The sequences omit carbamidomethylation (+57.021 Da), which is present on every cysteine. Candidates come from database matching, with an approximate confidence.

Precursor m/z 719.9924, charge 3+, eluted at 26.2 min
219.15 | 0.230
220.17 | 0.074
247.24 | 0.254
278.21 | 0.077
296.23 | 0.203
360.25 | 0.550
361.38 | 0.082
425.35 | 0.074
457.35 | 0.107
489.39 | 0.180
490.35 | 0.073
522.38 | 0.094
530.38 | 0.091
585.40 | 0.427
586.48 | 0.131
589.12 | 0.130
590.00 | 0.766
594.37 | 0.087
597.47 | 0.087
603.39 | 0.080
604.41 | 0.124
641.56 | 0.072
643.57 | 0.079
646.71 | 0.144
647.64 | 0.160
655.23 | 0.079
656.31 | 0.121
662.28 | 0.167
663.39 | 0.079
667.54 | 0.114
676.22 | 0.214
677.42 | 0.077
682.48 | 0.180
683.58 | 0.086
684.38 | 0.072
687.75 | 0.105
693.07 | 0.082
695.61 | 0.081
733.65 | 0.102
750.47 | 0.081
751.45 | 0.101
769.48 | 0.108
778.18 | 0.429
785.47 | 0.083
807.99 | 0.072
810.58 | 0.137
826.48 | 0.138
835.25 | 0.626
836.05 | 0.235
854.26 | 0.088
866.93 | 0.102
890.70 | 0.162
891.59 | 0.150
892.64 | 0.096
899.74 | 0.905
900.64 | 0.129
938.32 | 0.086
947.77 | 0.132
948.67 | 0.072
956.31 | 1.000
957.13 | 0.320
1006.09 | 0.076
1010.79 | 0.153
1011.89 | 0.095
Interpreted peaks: 585.40 is y5 | 457.35 is y8++ +RGD | 590.00 is y11++ +GHA | 647.64 is y12++ +D | 676.22 is y13++ +G | 778.18 is y15++ +FG | 835.25 is y16++ +N[Deamidated] | 899.74 is y17++ +E | 956.31 is y18++ +L | 1006.09 is y19++ +V | 247.24 is b2 +M[Oxidation]V | 360.25 is b3 +L | 489.39 is b4 +E | 604.41 is b5 +N[Deamidated] | 751.45 is b6 +F | 662.28 is b19+++ | 682.48 is y6-H2O | 219.15 is a2 | 361.38 is b3 isotope | 490.35 is b4 isotope | 586.48 is y5 isotope | 683.58 is y6-H2O isotope
Proposed peptide: M[Oxidation]VLEN[Deamidated]FGGDGHARGDSVSHR (confidence 0.75) or something unlisted (confidence 0.25)
Measured neutral mass: 2156.955 Da

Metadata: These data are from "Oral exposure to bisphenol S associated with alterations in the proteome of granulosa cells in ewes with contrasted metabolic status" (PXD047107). organism=Ovis aries. Conditions of this sample: strain: Ile-de-France; material: granulosa cells from preovulatory follicles; fraction: gel band 2. The protein sample was treated with trypsin for digestion. Data were collected on LTQ Orbitrap Velos. Expect fragment mass errors of up to 0.5 m/z.